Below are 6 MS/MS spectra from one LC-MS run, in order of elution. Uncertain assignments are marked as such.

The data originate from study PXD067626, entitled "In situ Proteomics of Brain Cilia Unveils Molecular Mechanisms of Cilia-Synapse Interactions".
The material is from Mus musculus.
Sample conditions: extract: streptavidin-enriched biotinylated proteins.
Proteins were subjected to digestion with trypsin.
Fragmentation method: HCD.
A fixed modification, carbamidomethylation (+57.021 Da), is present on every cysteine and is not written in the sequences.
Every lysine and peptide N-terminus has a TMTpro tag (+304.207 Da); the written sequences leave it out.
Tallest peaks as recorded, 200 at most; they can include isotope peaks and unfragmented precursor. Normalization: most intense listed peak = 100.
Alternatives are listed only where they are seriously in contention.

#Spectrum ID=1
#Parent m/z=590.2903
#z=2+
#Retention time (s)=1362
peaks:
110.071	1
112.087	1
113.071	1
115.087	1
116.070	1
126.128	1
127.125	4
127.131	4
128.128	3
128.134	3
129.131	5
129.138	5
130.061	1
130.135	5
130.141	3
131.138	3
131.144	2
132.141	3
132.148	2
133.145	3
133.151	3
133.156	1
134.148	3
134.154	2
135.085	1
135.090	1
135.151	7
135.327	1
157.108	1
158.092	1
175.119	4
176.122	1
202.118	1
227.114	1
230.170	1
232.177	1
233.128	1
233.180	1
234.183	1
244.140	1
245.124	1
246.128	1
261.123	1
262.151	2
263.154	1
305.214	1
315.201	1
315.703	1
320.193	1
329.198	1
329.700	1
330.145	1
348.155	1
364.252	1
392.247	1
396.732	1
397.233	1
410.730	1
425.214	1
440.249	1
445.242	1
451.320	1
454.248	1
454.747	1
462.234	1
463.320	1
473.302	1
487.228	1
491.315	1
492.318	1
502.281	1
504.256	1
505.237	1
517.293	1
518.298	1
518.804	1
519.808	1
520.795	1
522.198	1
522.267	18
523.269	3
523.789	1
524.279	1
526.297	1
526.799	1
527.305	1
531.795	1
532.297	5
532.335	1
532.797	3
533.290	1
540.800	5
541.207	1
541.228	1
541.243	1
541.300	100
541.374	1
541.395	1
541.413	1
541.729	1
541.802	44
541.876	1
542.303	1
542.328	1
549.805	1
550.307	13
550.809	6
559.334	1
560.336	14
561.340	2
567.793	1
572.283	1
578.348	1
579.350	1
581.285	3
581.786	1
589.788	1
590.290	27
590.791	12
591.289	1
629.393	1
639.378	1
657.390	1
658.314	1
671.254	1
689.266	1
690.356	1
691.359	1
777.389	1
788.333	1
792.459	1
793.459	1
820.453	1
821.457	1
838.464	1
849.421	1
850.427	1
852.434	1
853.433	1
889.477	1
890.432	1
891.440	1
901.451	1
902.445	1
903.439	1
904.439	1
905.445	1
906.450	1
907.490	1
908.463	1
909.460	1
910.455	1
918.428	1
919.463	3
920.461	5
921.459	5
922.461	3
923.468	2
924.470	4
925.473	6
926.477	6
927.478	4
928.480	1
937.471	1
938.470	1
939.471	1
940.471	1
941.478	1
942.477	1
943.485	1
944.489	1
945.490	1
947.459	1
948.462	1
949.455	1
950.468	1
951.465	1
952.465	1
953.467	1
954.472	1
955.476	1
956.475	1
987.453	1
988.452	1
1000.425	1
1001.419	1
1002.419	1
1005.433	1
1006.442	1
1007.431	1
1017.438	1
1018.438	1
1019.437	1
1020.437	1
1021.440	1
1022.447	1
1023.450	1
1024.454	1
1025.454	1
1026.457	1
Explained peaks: 175.119 -> y1 +R, 262.151 -> y2 +S, 425.214 -> y3 +Y, 522.267 -> y4 +P, 689.266 -> y5 +S(ph), 788.333 -> y6 +V, 392.247 -> b1 +S, 491.315 -> b2 +V, 658.314 -> b3 +S(ph), 918.428 -> b5 +PY, 157.108 -> y1-H2O, 158.092 -> y1-NH3, 244.140 -> y2-H2O, 245.124 -> y2-NH3, 504.256 -> y4-H2O, 505.237 -> y4-NH3, 671.254 -> y5-H2O, 690.356 -> y6-H3PO4, 473.302 -> b2-H2O, 560.336 -> b3-H3PO4, 657.390 -> b4-H3PO4, 820.453 -> b5-H3PO4, 907.490 -> b6-H3PO4, 987.453 -> b6-H2O, 364.252 -> a1, 463.320 -> a2, 890.432 -> a5, 541.300 -> precursor-H3PO4++, 581.285 -> precursor-H2O++, 590.290 -> precursor++, 233.128 -> PY-CO internal, 261.123 -> PY internal, 330.145 -> PYS-H2O internal, 348.155 -> PYS internal, 112.087 -> R-NH3 immonium, 305.214 -> cleaved tag, 126.128 -> tag reporter, 127.125 -> tag reporter, 127.131 -> tag reporter, 128.128 -> tag reporter, 128.134 -> tag reporter, 129.131 -> tag reporter, 129.138 -> tag reporter, 130.135 -> tag reporter, 130.141 -> tag reporter, 131.138 -> tag reporter, 131.144 -> tag reporter, 132.141 -> tag reporter, 132.148 -> tag reporter, 133.145 -> tag reporter, 133.151 -> tag reporter, 133.156 -> tag reporter, 134.148 -> tag reporter, 134.154 -> tag reporter, 135.151 -> tag reporter, 176.122 -> y1 13C, 246.128 -> y2-NH3 13C, 263.154 -> y2 13C, 492.318 -> b2 13C, 523.269 -> y4 13C, 561.340 -> b3-H3PO4 13C, 581.786 -> precursor-H2O++ 13C, 590.791 -> precursor++ 13C, 591.289 -> precursor++ 13C2, 691.359 -> y6-H3PO4 13C, 821.457 -> b5-H3PO4 13C, 891.440 -> a5 13C, 988.452 -> b6-H2O 13C
Suggested sequence: SVS(ph)PYSR [confident]
Theoretical neutral mass: 1178.5657 Da; Bond coverage: 6 of 6; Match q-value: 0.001; Residues whose order the peaks leave open: none

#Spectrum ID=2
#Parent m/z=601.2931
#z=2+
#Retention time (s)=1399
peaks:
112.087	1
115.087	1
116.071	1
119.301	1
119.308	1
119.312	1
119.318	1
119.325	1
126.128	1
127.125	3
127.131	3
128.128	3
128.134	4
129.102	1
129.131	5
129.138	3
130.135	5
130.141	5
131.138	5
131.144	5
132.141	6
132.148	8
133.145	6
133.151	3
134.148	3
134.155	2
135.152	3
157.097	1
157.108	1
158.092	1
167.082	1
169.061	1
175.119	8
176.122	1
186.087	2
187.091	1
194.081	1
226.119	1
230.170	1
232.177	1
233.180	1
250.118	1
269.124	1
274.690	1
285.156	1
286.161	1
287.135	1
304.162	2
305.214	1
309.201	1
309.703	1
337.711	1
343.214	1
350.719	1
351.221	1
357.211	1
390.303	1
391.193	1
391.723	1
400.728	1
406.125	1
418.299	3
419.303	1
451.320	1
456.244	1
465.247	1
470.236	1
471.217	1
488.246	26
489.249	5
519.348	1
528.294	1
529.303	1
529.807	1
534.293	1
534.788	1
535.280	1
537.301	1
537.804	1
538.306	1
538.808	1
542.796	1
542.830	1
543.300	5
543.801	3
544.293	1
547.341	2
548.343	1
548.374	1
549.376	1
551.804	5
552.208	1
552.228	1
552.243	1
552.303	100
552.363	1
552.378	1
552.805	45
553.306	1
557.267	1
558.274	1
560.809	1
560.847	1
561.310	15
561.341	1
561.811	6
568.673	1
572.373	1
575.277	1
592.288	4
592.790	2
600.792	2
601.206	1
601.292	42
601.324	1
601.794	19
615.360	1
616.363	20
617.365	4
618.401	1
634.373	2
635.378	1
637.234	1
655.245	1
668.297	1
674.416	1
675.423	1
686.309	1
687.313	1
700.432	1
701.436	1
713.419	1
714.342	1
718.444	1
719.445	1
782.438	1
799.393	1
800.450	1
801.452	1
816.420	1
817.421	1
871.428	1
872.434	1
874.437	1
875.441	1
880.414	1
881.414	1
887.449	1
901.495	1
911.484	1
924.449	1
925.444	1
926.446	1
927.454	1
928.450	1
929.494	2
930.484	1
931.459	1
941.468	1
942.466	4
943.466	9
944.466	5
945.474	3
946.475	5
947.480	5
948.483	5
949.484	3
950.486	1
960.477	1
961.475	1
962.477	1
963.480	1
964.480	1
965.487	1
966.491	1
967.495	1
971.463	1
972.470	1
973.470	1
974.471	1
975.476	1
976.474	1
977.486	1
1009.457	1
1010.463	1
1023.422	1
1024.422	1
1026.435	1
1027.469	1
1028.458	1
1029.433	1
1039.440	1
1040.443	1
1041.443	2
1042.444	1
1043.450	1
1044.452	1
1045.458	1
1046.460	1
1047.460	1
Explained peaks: 175.119 -> y1 +R, 304.162 -> y2 +E, 391.193 -> y3 +S, 488.246 -> y4 +P, 655.245 -> y5 +S(ph), 418.299 -> b1 +L, 547.341 -> b2 +E, 714.342 -> b3 +S(ph), 1027.469 -> b6 +PSE, 157.108 -> y1-H2O, 158.092 -> y1-NH3, 287.135 -> y2-NH3, 470.236 -> y4-H2O, 471.217 -> y4-NH3, 557.267 -> y5-H3PO4, 637.234 -> y5-H2O, 686.309 -> y6-H3PO4, 616.363 -> b3-H3PO4, 713.419 -> b4-H3PO4, 800.450 -> b5-H3PO4, 880.414 -> b5-H2O, 929.494 -> b6-H3PO4, 1009.457 -> b6-H2O, 390.303 -> a1, 519.348 -> a2, 552.303 -> precursor-H3PO4++, 592.288 -> precursor-H2O++, 601.292 -> precursor++, 112.087 -> R-NH3 immonium, 305.214 -> cleaved tag, 126.128 -> tag reporter, 127.125 -> tag reporter, 127.131 -> tag reporter, 128.128 -> tag reporter, 128.134 -> tag reporter, 129.131 -> tag reporter, 129.138 -> tag reporter, 130.135 -> tag reporter, 130.141 -> tag reporter, 131.138 -> tag reporter, 131.144 -> tag reporter, 132.141 -> tag reporter, 132.148 -> tag reporter, 133.145 -> tag reporter, 133.151 -> tag reporter, 134.148 -> tag reporter, 134.155 -> tag reporter, 135.152 -> tag reporter, 176.122 -> y1 13C, 419.303 -> b1 13C, 489.249 -> y4 13C, 548.343 -> b2 13C, 552.805 -> precursor-H3PO4++ 13C, 553.306 -> precursor-H3PO4++ 13C2, 558.274 -> y5-H3PO4 13C, 592.790 -> precursor-H2O++ 13C, 601.794 -> precursor++ 13C, 617.365 -> b3-H3PO4 13C, 687.313 -> y6-H3PO4 13C, 801.452 -> b5-H3PO4 13C, 881.414 -> b5-H2O 13C, 1010.463 -> b6-H2O 13C
Suggested sequence: LES(ph)PSER [probable]
Theoretical neutral mass: 1200.5712 Da; Bond coverage: 6 of 6; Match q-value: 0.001; Residues whose order the peaks leave open: none

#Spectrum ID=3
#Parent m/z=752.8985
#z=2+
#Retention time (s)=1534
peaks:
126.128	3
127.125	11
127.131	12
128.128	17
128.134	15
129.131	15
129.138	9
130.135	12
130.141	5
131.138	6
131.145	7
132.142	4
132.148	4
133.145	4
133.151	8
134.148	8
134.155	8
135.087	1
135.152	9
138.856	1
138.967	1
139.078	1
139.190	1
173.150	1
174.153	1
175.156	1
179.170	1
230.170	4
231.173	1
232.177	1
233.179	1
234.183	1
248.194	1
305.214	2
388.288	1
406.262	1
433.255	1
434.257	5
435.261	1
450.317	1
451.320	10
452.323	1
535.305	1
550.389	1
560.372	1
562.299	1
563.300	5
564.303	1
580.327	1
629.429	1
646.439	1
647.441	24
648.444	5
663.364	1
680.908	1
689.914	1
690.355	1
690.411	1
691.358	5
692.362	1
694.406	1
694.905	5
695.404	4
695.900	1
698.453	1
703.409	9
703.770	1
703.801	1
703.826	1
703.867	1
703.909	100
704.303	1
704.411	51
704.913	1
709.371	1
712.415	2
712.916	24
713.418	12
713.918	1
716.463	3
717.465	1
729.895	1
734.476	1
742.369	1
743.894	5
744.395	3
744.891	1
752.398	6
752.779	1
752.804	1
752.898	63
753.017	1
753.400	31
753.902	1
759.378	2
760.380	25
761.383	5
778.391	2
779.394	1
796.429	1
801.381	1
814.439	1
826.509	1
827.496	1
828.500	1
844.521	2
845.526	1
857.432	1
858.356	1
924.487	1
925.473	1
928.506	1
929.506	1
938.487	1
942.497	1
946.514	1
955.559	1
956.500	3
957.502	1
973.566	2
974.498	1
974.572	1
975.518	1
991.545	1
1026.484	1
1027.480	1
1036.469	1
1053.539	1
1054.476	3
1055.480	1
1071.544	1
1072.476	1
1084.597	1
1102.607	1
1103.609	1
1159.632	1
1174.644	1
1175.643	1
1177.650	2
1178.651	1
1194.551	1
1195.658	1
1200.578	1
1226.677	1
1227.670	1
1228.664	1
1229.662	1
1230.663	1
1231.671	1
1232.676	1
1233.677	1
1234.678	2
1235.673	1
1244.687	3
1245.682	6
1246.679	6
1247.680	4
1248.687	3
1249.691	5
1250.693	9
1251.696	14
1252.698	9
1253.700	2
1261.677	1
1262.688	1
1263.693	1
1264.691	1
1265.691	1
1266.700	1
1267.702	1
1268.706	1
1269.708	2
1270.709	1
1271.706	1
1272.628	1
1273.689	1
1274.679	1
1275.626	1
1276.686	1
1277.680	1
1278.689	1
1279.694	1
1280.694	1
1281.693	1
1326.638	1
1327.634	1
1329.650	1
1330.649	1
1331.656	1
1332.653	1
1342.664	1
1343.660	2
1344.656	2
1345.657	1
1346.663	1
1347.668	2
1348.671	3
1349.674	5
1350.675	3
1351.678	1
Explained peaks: 451.320 -> y1 +K, 550.389 -> y2 +V, 647.441 -> y3 +P, 814.439 -> y4 +S(ph), 942.497 -> y5 +Q, 1071.544 -> y6 +E, 434.257 -> b1 +E, 563.300 -> b2 +E, 691.358 -> b3 +Q, 858.356 -> b4 +S(ph), 1054.476 -> b6 +PV, 629.429 -> y3-H2O, 716.463 -> y4-H3PO4, 796.429 -> y4-H2O, 844.521 -> y5-H3PO4, 924.487 -> y5-H2O, 925.473 -> y5-NH3, 973.566 -> y6-H3PO4, 1053.539 -> y6-H2O, 760.380 -> b4-H3PO4, 857.432 -> b5-H3PO4, 956.500 -> b6-H3PO4, 1036.469 -> b6-H2O, 406.262 -> a1, 535.305 -> a2, 663.364 -> a3, 1026.484 -> a6, 703.909 -> precursor-H3PO4++, 743.894 -> precursor-H2O++, 752.898 -> precursor++, 305.214 -> cleaved tag, 126.128 -> tag reporter, 127.125 -> tag reporter, 127.131 -> tag reporter, 128.128 -> tag reporter, 128.134 -> tag reporter, 129.131 -> tag reporter, 129.138 -> tag reporter, 130.135 -> tag reporter, 130.141 -> tag reporter, 131.138 -> tag reporter, 131.145 -> tag reporter, 132.142 -> tag reporter, 132.148 -> tag reporter, 133.145 -> tag reporter, 133.151 -> tag reporter, 134.148 -> tag reporter, 134.155 -> tag reporter, 135.152 -> tag reporter, 435.261 -> b1 13C, 452.323 -> y1 13C, 564.303 -> b2 13C, 648.444 -> y3 13C, 692.362 -> b3 13C, 704.411 -> precursor-H3PO4++ 13C, 704.913 -> precursor-H3PO4++ 13C2, 717.465 -> y4-H3PO4 13C, 744.395 -> precursor-H2O++ 13C, 744.891 -> precursor-H2O++ 13C2, 753.400 -> precursor++ 13C, 753.902 -> precursor++ 13C2, 761.383 -> b4-H3PO4 13C, 845.526 -> y5-H3PO4 13C, 957.502 -> b6-H3PO4 13C, 974.572 -> y6-H3PO4 13C, 1027.480 -> a6 13C, 1055.480 -> b6 13C
Suggested sequence: EEQS(ph)PVK [confident]
Theoretical neutral mass: 1503.7831 Da; Bond coverage: 6 of 6; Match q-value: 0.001; Residues whose order the peaks leave open: none

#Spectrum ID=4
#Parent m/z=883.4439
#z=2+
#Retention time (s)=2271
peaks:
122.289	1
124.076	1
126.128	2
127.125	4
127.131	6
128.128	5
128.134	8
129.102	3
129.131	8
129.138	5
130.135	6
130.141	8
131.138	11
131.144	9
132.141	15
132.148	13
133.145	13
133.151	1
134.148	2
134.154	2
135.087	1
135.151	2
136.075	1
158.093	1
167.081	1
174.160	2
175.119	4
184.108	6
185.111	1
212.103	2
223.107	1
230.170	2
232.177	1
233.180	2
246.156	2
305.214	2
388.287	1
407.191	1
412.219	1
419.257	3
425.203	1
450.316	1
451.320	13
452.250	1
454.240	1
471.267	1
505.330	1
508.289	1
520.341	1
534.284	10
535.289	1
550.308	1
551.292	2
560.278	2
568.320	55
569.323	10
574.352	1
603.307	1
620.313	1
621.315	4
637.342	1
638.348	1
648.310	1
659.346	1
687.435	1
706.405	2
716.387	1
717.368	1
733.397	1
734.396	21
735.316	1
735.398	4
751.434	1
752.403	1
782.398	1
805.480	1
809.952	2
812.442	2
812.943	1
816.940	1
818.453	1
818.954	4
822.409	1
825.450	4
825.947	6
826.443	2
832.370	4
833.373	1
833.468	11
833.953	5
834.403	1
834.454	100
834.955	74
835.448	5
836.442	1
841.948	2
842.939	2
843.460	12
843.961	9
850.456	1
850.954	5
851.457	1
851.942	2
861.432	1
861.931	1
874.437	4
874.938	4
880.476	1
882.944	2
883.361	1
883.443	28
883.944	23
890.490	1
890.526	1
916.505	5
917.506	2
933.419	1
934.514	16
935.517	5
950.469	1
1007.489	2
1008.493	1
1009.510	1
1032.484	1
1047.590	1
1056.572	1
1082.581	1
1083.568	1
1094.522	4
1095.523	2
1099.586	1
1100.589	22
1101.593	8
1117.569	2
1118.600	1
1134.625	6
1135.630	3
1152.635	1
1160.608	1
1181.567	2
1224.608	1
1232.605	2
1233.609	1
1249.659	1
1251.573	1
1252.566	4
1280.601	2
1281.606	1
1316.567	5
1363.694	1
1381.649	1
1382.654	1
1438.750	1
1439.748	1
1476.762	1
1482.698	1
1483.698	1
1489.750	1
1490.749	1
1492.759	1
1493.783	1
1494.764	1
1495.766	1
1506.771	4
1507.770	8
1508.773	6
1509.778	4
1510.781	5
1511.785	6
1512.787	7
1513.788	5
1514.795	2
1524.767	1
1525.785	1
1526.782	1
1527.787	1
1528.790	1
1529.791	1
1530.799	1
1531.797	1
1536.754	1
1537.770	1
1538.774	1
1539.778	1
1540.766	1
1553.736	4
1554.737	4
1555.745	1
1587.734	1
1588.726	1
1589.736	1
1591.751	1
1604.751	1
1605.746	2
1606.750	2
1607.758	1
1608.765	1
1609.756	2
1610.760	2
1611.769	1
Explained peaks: 175.119 -> y1 +R, 246.156 -> y2 +A, 471.267 -> y4 +PQ, 568.320 -> y5 +P, 735.316 -> y6 +S(ph), 832.370 -> y7 +P, 933.419 -> y8 +T, 1032.484 -> y9 +V, 1232.605 -> y11 +SI, 419.257 -> b1 +N, 534.284 -> b2 +D, 621.315 -> b3 +S, 734.396 -> b4 +I, 833.468 -> b5 +V, 934.514 -> b6 +T, 158.093 -> y1-NH3, 454.240 -> y4-NH3, 551.292 -> y5-NH3, 637.342 -> y6-H3PO4, 1047.590 -> y10-H3PO4, 1134.625 -> y11-H3PO4, 1249.659 -> y12-H3PO4, 603.307 -> b3-H2O, 716.387 -> b4-H2O, 717.368 -> b4-NH3, 916.505 -> b6-H2O, 1100.589 -> b8-H3PO4, 1493.783 -> b12-H3PO4, 706.405 -> a4, 834.454 -> precursor-H3PO4++, 874.437 -> precursor-H2O++, 883.443 -> precursor++, 305.214 -> cleaved tag, 126.128 -> tag reporter, 127.125 -> tag reporter, 127.131 -> tag reporter, 128.128 -> tag reporter, 128.134 -> tag reporter, 129.131 -> tag reporter, 129.138 -> tag reporter, 130.135 -> tag reporter, 130.141 -> tag reporter, 131.138 -> tag reporter, 131.144 -> tag reporter, 132.141 -> tag reporter, 132.148 -> tag reporter, 133.145 -> tag reporter, 133.151 -> tag reporter, 134.148 -> tag reporter, 134.154 -> tag reporter, 135.151 -> tag reporter, 535.289 -> b2 13C, 569.323 -> y5 13C, 638.348 -> y6-H3PO4 13C, 735.398 -> b4 13C, 833.373 -> y7 13C, 834.955 -> precursor-H3PO4++ 13C, 874.938 -> precursor-H2O++ 13C, 883.944 -> precursor++ 13C, 917.506 -> b6-H2O 13C, 935.517 -> b6 13C, 1101.593 -> b8-H3PO4 13C, 1135.630 -> y11-H3PO4 13C, 1233.609 -> y11 13C
Suggested sequence: NDSIVTPS(ph)PPQAR [probable] or NDSIVT(ph)PSPPQAR [unlikely]
Theoretical neutral mass: 1764.8732 Da; Bond coverage: 11 of 12; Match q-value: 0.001; Residues whose order the peaks leave open: P10-Q11

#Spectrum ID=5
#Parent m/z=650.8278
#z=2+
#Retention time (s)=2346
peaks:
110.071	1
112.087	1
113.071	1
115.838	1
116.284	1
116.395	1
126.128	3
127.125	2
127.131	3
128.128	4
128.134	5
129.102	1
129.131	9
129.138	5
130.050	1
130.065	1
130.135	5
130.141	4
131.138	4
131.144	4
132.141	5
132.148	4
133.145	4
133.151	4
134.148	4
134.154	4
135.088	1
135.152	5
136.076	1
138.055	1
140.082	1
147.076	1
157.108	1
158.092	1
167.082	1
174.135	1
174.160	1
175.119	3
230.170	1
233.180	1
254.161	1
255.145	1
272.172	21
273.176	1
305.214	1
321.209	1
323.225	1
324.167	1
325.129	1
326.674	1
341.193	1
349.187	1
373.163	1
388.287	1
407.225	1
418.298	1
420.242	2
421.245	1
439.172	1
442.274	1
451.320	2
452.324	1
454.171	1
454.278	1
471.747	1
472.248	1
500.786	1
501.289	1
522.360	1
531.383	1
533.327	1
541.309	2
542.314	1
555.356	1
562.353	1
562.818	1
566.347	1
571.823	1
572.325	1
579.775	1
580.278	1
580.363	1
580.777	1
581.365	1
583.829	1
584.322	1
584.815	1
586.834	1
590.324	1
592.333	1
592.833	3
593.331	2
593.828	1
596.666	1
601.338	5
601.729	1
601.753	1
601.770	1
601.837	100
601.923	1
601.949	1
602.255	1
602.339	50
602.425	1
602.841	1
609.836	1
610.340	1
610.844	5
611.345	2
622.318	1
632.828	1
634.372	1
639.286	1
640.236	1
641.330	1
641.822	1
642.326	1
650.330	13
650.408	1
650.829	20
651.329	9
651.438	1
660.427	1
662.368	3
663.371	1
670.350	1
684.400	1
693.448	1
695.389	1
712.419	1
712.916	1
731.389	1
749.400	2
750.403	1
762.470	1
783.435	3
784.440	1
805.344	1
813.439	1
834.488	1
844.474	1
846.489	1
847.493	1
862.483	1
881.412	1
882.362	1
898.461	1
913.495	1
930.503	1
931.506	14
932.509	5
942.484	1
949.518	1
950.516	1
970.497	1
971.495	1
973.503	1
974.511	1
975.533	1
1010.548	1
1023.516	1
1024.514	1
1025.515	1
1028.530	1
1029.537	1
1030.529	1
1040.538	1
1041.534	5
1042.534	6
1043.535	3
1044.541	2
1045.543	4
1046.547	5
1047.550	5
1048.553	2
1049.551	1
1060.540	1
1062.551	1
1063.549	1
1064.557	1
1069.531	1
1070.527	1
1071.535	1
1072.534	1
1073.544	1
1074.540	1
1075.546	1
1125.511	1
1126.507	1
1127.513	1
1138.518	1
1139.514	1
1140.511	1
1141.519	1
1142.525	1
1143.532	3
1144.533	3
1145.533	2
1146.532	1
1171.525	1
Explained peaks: 175.119 -> y1 +R, 272.172 -> y2 +P, 439.172 -> y3 +S(ph), 639.286 -> y5 +SL, 881.412 -> y7 +LE, 420.242 -> b1 +D, 533.327 -> b2 +L, 662.368 -> b3 +E, 749.400 -> b4 +S, 862.483 -> b5 +L, 157.108 -> y1-H2O, 158.092 -> y1-NH3, 254.161 -> y2-H2O, 255.145 -> y2-NH3, 341.193 -> y3-H3PO4, 454.278 -> y4-H3PO4, 541.309 -> y5-H3PO4, 670.350 -> y6-H3PO4, 783.435 -> y7-H3PO4, 731.389 -> b4-H2O, 844.474 -> b5-H2O, 931.506 -> b6-H3PO4, 634.372 -> a3, 834.488 -> a5, 601.837 -> precursor-H3PO4++, 641.822 -> precursor-H2O++, 650.829 -> precursor++, 112.087 -> R-NH3 immonium, 305.214 -> cleaved tag, 126.128 -> tag reporter, 127.125 -> tag reporter, 127.131 -> tag reporter, 128.128 -> tag reporter, 128.134 -> tag reporter, 129.131 -> tag reporter, 129.138 -> tag reporter, 130.135 -> tag reporter, 130.141 -> tag reporter, 131.138 -> tag reporter, 131.144 -> tag reporter, 132.141 -> tag reporter, 132.148 -> tag reporter, 133.145 -> tag reporter, 133.151 -> tag reporter, 134.148 -> tag reporter, 134.154 -> tag reporter, 135.152 -> tag reporter, 273.176 -> y2 13C, 421.245 -> b1 13C, 542.314 -> y5-H3PO4 13C, 642.326 -> precursor-H2O++ 13C, 651.329 -> precursor++ 13C, 663.371 -> b3 13C, 750.403 -> b4 13C, 784.440 -> y7-H3PO4 13C, 932.509 -> b6-H3PO4 13C
Suggested sequence: DLESLS(ph)PR [confident]
Theoretical neutral mass: 1299.6396 Da; Bond coverage: 7 of 7; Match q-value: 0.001; Residues whose order the peaks leave open: none

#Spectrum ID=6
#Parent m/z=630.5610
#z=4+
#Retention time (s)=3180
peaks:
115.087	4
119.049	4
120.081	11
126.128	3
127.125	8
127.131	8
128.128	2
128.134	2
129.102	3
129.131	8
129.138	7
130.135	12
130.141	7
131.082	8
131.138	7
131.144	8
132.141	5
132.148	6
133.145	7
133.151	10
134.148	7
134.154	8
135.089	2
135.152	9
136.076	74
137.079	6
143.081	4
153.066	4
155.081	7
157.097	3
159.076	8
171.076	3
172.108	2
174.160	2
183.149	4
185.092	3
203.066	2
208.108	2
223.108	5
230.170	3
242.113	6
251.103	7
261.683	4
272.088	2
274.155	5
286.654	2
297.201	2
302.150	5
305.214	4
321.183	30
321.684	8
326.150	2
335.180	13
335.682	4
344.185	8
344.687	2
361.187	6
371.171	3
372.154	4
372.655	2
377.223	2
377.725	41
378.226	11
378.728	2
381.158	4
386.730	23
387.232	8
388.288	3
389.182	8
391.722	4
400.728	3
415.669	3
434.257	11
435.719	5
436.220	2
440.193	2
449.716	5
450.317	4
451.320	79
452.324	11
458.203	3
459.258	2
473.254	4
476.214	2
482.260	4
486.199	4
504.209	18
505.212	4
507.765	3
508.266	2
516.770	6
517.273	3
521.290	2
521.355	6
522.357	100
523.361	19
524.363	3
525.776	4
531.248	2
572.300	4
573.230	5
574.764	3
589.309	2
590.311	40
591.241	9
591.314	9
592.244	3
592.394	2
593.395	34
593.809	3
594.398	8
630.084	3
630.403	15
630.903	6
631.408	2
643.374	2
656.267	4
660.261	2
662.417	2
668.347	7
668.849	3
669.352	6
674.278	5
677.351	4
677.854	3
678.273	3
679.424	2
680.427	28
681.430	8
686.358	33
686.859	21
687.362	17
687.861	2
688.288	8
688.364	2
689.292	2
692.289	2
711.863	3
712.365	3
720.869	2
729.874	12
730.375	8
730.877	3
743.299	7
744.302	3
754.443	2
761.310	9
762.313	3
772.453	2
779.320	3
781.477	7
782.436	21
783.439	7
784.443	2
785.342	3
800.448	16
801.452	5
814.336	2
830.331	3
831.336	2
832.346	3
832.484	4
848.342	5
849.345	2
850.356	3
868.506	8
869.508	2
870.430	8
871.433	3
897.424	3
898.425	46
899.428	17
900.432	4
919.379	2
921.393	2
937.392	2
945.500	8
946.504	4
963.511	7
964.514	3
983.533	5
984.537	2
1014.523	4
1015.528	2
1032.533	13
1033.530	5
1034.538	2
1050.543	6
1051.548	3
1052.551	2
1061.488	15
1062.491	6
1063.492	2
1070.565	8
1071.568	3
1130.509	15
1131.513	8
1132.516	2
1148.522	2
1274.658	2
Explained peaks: 451.320 -> y1 +K, 522.357 -> y2 +A, 261.683 -> y2++, 593.395 -> y3 +A, 297.201 -> y3++, 680.427 -> y4 +S, 781.477 -> y5 +T, 868.506 -> y6 +S, 983.533 -> y7 +D, 1070.565 -> y8 +S, 1274.658 -> y10 +GF, 686.358 -> y11++ +P, 729.874 -> y12++ +S, 434.257 -> b1 +E, 521.290 -> b2 +S, 688.288 -> b3 +S(ph), 785.342 -> b4 +P, 898.425 -> b5 +L, 1061.488 -> b6 +Y, 1148.522 -> b7 +S, 662.417 -> y4-H2O, 677.351 -> y11-H2O++, 720.869 -> y12-H2O++, 590.311 -> b3-H3PO4, 800.448 -> b5-H3PO4, 963.511 -> b6-H3PO4, 1050.543 -> b7-H3PO4, 1130.509 -> b7-H2O, 870.430 -> a5, 115.087 -> AA-CO internal, 131.082 -> SA-CO internal, 143.081 -> AA internal, 155.081 -> PG internal, 157.097 -> SP-CO internal, 159.076 -> SA internal, 185.092 -> SP internal, 203.066 -> SD internal, 223.108 -> YS-CO internal, 242.113 -> SPG internal, 251.103 -> YS internal, 302.150 -> PGF internal, 389.182 -> SPGF internal, 504.209 -> PGFSD internal, 591.241 -> PGFSDS internal, 120.081 -> F immonium, 136.076 -> Y immonium, 305.214 -> cleaved tag, 126.128 -> tag reporter, 127.125 -> tag reporter, 127.131 -> tag reporter, 128.128 -> tag reporter, 128.134 -> tag reporter, 129.131 -> tag reporter, 129.138 -> tag reporter, 130.135 -> tag reporter, 130.141 -> tag reporter, 131.138 -> tag reporter, 131.144 -> tag reporter, 132.141 -> tag reporter, 132.148 -> tag reporter, 133.145 -> tag reporter, 133.151 -> tag reporter, 134.148 -> tag reporter, 134.154 -> tag reporter, 135.152 -> tag reporter, 137.079 -> Y immonium 13C, 452.324 -> y1 13C, 505.212 -> PGFSD internal 13C, 523.361 -> y2 13C, 524.363 -> y2 13C2, 591.314 -> b3-H3PO4 13C, 592.244 -> PGFSDS internal 13C, 594.398 -> y3 13C, 677.854 -> y11-H2O++ 13C, 681.430 -> y4 13C, 686.859 -> y11++ 13C, 687.362 -> y11++ 13C2, 687.861 -> y11++ 13C3, 689.292 -> b3 13C, 730.375 -> y12++ 13C, 730.877 -> y12++ 13C2, 801.452 -> b5-H3PO4 13C, 869.508 -> y6 13C, 871.433 -> a5 13C, 899.428 -> b5 13C, 900.432 -> b5 13C2, 964.514 -> b6-H3PO4 13C, 984.537 -> y7 13C, 1051.548 -> b7-H3PO4 13C, 1052.551 -> b7-H3PO4 13C2, 1062.491 -> b6 13C, 1063.492 -> b6 13C2, 1071.568 -> y8 13C, 1131.513 -> b7-H2O 13C, 1132.516 -> b7-H2O 13C2
Suggested sequence: ESS(ph)PLYSPGFSDSTSAAK [possible] or ES(ph)SPLYSPGFSDSTSAAK [possible]